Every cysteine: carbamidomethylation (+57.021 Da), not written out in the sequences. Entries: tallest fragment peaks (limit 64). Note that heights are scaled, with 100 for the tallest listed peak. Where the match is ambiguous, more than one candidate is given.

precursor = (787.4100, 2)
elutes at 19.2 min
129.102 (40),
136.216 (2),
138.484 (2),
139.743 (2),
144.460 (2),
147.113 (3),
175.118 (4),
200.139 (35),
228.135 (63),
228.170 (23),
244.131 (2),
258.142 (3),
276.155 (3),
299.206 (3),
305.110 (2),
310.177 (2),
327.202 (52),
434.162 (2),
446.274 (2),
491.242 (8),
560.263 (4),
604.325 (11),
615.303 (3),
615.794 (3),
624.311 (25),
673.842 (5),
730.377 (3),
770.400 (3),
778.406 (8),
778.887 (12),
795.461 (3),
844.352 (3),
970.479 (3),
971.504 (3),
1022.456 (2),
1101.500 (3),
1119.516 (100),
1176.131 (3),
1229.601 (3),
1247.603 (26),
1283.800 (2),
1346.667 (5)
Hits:
1. NLVKPSSEDLSQEK (very high)
Chemical formula: C66H112N18O26 | Monoisotopic mass: 1572.7995 Da | Error: +3.8 ppm | Matched intensity: 92% | Taxon: Psylliodes chrysocephalus | Precursor neutral mass: 1572.805 Da
Interpreted peaks: 147.113: y1, 276.155: y2, 491.242: y4, 604.325: y5, 1022.456: y9, 1119.516: y10, 560.263: y10++, 1247.603: y11, 624.311: y11++, 1346.667: y12, 673.842: y12++, 730.377: y13++, 228.135: b2, 327.202: b3, 970.479: b9, 129.102: y1-H2O, 258.142: y2-H2O, 1101.500: y10-H2O, 1229.601: y11-H2O, 615.303: y11-H2O++, 615.794: y11-NH3++, 310.177: b3-NH3, 200.139: a2, 299.206: a3, 778.406: parent-H2O++, 778.887: parent-NH3++, 228.170: internal-VK

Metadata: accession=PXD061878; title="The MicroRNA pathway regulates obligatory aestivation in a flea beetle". The biological source of the sample is Psylliodes chrysocephalus. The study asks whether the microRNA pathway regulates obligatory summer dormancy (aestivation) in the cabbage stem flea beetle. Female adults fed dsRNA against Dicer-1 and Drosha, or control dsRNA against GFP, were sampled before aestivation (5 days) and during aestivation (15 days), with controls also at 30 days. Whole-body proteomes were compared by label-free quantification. The sample: material: whole body, adult females (pool of 4). Digestion of the proteins employed trypsin. Which instrument and fragmentation? Q Exactive and HCD.